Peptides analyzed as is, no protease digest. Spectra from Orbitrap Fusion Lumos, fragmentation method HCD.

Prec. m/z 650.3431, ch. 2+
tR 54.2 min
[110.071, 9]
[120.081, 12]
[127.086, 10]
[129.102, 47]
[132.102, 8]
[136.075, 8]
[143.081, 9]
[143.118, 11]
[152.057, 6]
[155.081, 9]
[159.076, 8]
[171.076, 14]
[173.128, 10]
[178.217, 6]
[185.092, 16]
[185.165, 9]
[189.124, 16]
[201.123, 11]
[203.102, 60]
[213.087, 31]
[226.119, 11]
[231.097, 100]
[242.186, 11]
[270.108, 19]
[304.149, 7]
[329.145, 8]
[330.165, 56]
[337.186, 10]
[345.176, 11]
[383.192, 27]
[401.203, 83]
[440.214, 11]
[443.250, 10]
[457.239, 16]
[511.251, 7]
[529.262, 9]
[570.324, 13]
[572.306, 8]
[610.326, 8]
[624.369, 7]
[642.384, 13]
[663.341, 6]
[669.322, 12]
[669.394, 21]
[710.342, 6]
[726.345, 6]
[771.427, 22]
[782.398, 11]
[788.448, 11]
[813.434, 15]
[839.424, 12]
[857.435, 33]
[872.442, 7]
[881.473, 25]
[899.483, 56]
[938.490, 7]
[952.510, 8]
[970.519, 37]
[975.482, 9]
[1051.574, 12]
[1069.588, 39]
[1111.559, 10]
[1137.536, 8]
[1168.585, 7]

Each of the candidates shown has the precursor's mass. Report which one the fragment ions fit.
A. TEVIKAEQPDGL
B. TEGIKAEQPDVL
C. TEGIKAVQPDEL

Best fit: A
How many b and y ions match? 16 for A, 8 for B and 6 for C.

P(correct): 99%
Fragment matches: 231.097: b2 | 401.203: y4 | 203.102: a2 | 330.165: b3 | 899.483: b8 | 1069.588: y10 | 970.519: y9 | 857.435: y8 | 213.087: b2-H2O | 383.192: y4-H2O | 881.473: b8-H2O | 771.427: b7 | 270.108: internal PDG | 189.124: y2 | 457.239: internal KAEQ | 642.384: b6 | 839.424: y8-H2O | 1051.574: y10-H2O | 226.119: internal QP | 242.186: internal IK | 1111.559: b10 | 443.250: b4 | 529.262: y5 | 952.510: y9-H2O | 132.102: y1 | 329.145: internal AEQ | 511.251: y5-H2O | 1168.585: b11 | 624.369: b6-H2O | 304.149: y3